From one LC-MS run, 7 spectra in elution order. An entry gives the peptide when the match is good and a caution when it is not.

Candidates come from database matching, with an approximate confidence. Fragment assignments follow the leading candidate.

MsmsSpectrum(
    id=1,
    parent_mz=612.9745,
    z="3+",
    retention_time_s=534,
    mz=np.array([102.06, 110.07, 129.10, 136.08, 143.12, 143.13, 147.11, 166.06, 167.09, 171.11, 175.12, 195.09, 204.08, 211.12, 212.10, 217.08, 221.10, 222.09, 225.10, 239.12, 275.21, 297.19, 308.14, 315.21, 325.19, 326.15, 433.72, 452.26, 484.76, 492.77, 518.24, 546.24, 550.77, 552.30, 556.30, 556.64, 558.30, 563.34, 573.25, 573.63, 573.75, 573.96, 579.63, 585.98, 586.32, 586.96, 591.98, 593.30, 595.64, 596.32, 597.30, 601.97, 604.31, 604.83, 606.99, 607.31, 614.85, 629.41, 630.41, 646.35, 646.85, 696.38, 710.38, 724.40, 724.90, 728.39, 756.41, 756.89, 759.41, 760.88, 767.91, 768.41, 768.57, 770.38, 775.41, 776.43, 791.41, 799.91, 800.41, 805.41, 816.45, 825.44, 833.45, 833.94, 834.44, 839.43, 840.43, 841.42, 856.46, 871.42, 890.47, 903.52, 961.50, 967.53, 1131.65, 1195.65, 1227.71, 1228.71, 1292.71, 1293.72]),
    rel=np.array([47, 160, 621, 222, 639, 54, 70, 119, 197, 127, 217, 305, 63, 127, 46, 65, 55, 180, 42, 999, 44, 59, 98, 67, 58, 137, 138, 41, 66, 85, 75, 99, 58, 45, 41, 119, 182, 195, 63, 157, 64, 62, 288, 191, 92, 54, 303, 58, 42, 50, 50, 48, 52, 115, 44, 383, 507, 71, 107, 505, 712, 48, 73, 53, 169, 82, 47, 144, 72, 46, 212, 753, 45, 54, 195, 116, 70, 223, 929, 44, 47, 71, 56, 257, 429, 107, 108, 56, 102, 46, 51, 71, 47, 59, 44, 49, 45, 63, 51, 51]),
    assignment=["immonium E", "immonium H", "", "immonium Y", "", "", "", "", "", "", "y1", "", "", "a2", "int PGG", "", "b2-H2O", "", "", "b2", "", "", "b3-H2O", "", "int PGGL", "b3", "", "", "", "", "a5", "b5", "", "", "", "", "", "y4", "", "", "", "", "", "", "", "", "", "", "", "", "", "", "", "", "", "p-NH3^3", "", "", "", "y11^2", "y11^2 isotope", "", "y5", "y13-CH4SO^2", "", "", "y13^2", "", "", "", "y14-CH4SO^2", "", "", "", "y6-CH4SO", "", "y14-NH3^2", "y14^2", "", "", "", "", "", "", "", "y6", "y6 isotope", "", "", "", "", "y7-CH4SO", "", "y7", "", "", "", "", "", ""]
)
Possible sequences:
* THSGYPGGLKEM(ox)PYKR | 0.90

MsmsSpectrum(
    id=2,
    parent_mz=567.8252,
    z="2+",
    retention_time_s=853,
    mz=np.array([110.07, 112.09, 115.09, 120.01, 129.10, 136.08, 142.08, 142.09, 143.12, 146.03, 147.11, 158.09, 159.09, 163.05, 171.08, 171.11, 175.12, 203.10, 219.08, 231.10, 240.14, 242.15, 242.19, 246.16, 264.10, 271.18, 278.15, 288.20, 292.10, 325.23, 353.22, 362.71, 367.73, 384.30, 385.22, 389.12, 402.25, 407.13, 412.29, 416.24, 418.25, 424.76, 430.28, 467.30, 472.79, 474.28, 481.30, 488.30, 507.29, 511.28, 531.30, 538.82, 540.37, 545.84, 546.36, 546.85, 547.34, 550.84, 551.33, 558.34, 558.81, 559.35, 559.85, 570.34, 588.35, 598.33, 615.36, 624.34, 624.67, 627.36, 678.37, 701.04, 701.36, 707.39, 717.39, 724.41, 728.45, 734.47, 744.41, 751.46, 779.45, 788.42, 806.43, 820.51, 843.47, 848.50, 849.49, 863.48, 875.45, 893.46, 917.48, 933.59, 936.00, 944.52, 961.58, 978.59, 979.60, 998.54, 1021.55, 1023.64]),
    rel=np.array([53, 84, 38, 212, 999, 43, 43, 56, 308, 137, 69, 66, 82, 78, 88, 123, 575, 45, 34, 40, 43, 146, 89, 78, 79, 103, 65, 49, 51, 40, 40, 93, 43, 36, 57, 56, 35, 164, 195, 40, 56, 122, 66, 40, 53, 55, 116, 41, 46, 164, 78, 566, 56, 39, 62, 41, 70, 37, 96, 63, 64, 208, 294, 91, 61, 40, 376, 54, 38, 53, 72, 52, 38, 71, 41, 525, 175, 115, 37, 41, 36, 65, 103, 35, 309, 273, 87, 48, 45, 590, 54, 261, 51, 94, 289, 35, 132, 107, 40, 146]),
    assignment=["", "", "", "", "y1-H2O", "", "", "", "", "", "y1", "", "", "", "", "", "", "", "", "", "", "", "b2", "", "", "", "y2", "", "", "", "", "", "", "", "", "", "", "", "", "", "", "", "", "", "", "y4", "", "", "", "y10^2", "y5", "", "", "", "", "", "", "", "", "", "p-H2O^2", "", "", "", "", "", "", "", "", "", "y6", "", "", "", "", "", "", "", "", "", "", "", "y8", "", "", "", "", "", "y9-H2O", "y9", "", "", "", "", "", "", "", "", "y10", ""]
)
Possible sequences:
* IKSGAFGPVMK | 0.90

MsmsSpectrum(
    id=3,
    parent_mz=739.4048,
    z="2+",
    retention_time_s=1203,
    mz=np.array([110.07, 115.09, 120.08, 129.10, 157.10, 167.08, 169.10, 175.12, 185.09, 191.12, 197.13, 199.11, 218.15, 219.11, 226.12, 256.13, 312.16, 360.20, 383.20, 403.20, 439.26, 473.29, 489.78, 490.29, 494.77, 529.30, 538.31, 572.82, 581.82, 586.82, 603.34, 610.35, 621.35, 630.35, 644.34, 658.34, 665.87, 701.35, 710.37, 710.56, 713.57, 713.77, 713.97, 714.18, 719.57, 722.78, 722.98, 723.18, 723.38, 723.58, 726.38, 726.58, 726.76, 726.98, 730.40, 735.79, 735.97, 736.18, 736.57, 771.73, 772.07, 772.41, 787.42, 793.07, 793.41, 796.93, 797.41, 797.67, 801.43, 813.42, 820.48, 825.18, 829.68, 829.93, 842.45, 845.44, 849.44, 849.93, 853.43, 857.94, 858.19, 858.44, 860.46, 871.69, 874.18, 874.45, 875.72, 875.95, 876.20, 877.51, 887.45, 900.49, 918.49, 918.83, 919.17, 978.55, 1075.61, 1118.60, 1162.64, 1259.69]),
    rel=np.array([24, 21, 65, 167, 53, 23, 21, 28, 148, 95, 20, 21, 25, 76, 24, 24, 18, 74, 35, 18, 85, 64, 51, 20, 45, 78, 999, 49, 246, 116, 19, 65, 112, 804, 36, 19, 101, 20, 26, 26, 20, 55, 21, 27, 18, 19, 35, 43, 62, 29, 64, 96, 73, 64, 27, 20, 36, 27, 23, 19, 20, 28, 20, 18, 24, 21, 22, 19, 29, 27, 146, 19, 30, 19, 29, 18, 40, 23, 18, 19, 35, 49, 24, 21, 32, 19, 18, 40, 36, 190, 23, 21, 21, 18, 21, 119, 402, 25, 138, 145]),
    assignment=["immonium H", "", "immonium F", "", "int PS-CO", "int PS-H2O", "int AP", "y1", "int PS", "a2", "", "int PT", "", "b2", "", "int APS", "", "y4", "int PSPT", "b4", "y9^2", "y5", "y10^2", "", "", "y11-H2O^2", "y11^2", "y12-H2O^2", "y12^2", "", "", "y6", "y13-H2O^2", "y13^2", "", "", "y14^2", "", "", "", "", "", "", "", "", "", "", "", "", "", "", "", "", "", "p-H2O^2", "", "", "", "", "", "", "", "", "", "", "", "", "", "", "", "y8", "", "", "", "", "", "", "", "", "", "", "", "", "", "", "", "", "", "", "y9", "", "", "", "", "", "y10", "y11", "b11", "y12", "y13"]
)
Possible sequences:
* FAPSPTGPLHIGGAR | 0.99

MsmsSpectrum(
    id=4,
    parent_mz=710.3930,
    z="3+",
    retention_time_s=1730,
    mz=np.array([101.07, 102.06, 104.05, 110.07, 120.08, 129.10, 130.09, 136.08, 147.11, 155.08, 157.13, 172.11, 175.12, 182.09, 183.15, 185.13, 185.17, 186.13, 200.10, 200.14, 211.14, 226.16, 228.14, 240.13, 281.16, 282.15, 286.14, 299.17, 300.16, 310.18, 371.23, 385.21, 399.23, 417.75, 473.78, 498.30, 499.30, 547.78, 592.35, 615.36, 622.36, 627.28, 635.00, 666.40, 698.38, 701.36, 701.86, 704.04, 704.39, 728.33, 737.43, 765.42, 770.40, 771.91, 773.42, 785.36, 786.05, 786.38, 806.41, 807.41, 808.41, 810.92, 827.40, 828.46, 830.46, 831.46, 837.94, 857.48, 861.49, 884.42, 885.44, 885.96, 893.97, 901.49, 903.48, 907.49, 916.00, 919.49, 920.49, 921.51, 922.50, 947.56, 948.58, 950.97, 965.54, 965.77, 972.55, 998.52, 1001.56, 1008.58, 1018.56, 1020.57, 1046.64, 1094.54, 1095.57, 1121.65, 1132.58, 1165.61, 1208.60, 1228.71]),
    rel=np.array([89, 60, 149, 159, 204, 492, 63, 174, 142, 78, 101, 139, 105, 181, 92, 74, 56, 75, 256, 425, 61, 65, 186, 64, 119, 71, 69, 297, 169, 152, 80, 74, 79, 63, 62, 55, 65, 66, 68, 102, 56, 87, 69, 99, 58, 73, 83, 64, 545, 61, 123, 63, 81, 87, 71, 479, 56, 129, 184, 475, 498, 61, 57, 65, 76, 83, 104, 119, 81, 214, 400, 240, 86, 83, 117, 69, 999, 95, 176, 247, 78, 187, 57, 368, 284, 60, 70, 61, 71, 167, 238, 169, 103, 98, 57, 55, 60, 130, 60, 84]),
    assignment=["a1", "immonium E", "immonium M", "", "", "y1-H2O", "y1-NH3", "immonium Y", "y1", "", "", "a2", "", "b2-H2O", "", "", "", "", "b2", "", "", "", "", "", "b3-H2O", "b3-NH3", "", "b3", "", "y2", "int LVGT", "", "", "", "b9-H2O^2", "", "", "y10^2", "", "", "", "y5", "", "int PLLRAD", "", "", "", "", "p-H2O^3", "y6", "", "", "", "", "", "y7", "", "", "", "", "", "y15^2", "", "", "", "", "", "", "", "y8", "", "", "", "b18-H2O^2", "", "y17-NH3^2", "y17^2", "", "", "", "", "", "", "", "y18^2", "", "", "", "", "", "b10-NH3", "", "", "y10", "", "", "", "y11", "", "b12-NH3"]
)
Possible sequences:
* QAVPLLRADAPLVGTGMEYK | 0.99
Apparently also in the isolation window: LADVVLPGASFAEK (2+, m/z 708.90): b2 185.13, b3 300.16, b4 399.23, b5 498.30, y8 806.41, y9 919.49

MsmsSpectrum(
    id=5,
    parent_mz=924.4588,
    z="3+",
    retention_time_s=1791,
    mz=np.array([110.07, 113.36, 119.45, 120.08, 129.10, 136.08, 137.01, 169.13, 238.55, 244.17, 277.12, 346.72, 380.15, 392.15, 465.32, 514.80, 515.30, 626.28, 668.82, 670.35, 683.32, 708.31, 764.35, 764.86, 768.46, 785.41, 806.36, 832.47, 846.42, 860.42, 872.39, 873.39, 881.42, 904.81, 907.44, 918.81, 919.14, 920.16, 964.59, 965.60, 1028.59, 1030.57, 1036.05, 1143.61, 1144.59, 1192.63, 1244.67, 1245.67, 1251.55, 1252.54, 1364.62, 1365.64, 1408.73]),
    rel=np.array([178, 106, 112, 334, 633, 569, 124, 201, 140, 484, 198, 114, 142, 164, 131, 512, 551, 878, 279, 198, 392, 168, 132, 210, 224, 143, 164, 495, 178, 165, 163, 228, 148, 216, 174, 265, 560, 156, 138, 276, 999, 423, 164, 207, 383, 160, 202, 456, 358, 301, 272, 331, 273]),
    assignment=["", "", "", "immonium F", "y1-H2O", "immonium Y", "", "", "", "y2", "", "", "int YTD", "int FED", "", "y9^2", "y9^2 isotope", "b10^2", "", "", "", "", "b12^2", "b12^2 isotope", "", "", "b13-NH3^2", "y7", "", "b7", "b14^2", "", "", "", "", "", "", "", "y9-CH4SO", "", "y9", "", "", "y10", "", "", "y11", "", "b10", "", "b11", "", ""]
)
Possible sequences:
* TKKDEEEFEDIYTDPVSLM(ox)QLPK | 0.90

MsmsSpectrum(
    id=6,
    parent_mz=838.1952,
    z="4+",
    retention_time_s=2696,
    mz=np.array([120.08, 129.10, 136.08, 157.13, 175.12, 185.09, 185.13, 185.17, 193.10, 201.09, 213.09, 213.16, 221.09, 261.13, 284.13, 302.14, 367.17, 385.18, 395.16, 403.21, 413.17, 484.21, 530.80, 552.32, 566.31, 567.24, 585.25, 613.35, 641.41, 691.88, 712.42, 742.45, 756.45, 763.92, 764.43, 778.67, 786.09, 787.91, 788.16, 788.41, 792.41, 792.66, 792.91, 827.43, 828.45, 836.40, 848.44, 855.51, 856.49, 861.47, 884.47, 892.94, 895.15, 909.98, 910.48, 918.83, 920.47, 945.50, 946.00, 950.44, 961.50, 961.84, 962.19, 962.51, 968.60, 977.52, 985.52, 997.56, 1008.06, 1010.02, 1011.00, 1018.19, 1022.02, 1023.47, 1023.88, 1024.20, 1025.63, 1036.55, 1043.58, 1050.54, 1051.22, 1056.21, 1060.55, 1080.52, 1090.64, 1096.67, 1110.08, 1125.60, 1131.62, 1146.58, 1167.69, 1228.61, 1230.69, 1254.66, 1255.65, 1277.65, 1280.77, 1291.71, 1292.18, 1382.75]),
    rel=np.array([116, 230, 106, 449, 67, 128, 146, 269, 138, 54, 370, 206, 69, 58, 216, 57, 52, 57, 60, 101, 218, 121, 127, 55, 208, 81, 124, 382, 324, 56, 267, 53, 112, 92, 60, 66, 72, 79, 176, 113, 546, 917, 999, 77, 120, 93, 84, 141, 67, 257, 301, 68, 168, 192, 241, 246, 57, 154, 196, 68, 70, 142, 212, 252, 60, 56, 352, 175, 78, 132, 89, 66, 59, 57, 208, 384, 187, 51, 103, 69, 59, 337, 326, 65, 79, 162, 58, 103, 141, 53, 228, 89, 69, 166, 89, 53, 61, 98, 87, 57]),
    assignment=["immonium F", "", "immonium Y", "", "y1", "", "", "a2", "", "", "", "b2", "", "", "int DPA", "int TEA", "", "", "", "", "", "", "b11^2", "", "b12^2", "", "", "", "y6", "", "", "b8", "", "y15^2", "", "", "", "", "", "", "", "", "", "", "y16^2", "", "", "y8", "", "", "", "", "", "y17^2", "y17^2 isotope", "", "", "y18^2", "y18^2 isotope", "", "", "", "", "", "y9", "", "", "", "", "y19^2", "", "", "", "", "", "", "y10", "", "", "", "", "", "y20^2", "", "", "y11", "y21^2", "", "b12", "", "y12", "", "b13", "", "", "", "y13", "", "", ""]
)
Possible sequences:
* VLSSGKGIGFNAVTEAYEDMIAAGIVDPAKVAR | 0.99
Apparently also in the isolation window: AIPDAEATPEVRQMFAQLKEQLGDVPLPMR (4+, m/z 838.44): b2 185.13, y3 403.21, y5 613.35, y6 712.42, y8 884.47, y9 997.56, y11 1254.66, y12 1382.75

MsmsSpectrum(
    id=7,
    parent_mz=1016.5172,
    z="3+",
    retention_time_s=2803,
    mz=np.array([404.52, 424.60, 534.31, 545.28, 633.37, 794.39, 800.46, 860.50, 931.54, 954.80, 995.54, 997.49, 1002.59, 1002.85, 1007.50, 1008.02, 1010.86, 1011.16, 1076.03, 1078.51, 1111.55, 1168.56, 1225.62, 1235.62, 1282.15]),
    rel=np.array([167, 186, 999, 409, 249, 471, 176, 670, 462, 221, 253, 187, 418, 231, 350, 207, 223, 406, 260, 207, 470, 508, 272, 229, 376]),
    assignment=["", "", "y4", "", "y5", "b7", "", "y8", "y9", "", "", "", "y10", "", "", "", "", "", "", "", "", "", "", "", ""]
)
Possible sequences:
* KTSFQAMPFPVFM(ox)QELM(ox)AAGGLVPYVR | 0.55

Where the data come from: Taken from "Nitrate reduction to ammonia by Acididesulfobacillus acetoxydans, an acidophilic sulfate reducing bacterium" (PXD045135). The sample comes from Acididesulfobacillus acetoxydans. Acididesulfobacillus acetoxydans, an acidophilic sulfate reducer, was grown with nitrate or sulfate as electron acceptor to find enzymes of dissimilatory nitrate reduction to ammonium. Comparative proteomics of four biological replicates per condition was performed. Sample conditions: strain: DSM 29876; material: cells; medium: anoxic basal medium with glycerol and yeast extract; time: mid-exponential phase; treatment: sulfate as electron acceptor (20 mM sulfate). The protease here was trypsin. The peptide ions were fragmented by HCD; the mass spectrometer was Orbitrap Exploris 480.